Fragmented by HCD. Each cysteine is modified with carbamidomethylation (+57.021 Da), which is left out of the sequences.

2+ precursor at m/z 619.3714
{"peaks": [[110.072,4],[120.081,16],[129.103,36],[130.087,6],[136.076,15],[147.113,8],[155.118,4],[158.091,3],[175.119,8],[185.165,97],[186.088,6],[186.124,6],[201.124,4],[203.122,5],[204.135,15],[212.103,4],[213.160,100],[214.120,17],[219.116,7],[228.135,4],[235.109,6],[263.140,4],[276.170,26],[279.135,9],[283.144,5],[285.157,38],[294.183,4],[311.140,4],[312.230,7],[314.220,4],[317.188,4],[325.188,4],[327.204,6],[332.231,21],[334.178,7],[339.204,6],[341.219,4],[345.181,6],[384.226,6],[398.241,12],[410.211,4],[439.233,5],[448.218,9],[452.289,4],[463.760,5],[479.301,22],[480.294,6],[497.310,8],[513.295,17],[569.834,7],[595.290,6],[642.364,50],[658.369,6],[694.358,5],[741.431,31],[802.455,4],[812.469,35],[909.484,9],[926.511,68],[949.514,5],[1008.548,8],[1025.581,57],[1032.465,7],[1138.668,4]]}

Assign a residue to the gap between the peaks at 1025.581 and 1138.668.
Peak-to-peak difference 113.087; matches leucine or isoleucine (L/I), residue mass 113.084.

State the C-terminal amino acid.
K = lysine.

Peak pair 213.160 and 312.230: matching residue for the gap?
They sit 99.070 apart, and that matches valine (V) (residue mass 99.068).

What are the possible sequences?
VLVNAVYFKGK
Match confidence: very high

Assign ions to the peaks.
213.16  b2+
185.17  a2+
926.51  y8+
1025.58  y9+
642.36  y5+
285.16  int(VNA)
129.10  y1-H2O+
812.47  y7+
741.43  y6+
276.17  int(FK)
479.30  y4+
332.23  y3+
513.30  y9++
214.12  int(VN)
120.08  imm. F
136.08  imm. Y
204.14  y2+
398.24  int(LVNA)
909.48  y8-NH3+
448.22  int(NAVY)
147.11  y1+
497.31  b5+
1008.55  y9-NH3+
312.23  b3+
569.83  y10++
334.18  int(AVY)
327.20  int(LVN)
130.09  y1-NH3+
186.09  int(NA)
384.23  int(VNAV)
186.12  y2-H2O+
439.23  int(YFK)
463.76  y8++
283.14  int(YF-CO)
263.14  int(VY)
314.22  y3-H2O+
311.14  int(YF)
1138.67  y10+
410.21  int(VYF)
158.09  int(NA-CO)